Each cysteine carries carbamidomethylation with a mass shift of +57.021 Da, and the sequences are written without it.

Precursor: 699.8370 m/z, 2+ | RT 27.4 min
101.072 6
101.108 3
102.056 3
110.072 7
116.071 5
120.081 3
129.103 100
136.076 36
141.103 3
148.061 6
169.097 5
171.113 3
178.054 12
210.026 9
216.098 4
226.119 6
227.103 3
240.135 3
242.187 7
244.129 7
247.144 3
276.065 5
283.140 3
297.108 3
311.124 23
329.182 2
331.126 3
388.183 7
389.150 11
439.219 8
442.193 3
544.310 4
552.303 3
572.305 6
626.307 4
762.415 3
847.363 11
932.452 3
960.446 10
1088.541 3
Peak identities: [(136.076, "imm Y"), (311.124, "y2"), (847.363, "b7"), (389.150, "ICD internal"), (960.446, "b8"), (439.219, "y3"), (244.129, "b2"), (148.061, "y1"), (101.072, "imm Q"), (226.119, "b2-H2O"), (572.305, "b5"), (626.307, "b10 2+"), (544.310, "a5"), (1088.541, "b9"), (101.108, "a1"), (442.193, "b4-NH3"), (227.103, "b2-NH3"), (932.452, "a8"), (552.303, "y4"), (102.056, "imm E"), (331.126, "DSQ internal"), (329.182, "SQI internal")]
Leading candidate: KDSQICDLKYE
Estimated confidence: secure
Calculated monoisotopic mass: 1397.6497 Da
Mass error: +7.0 ppm
Backbone bonds with an ion: 6 of 10
Neutral mass: 1397.659 Da

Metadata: Organism of origin: Macrostomum lignano. Recorded for this sample: strain: DV1; material: tail tissue; extract: deglycosylated. Cleavage enzyme: Lys-N. Fragmentation was carried out by HCD, with Q Exactive as the instrument.